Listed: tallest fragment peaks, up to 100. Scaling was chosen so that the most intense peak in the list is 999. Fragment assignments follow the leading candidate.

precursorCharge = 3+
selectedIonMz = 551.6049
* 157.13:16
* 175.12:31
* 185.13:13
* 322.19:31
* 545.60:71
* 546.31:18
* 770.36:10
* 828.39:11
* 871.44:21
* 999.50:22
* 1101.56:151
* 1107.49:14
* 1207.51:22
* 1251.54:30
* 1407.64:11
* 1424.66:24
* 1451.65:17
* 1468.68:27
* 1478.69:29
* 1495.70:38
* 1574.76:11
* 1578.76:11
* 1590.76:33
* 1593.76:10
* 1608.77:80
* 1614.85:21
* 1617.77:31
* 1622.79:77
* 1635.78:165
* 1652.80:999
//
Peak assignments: 157.13 (a2) | 175.12 (y1) | 185.13 (b2) | 545.60 (precursor-H2O+++) | 546.31 (y4) | 770.36 (y13++) | 871.44 (y7-NH3) | 1107.49 (b10) | 1251.54 (y10-NH3) | 1451.65 (y12-NH3) | 1468.68 (y12) | 1478.69 (b13) | 1652.80 (precursor)
What it could be:
- LASINVENVETNRR with a calcium ion in place of two protons (+37.947 Da); the site is not settled 0.40

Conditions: This sample is of Arabidopsis thaliana origin. Digest: trypsin. Acquisition was done on Q Exactive HF. Where isotope peaks gave a fragment's charge, it was converted to its singly charged m/z.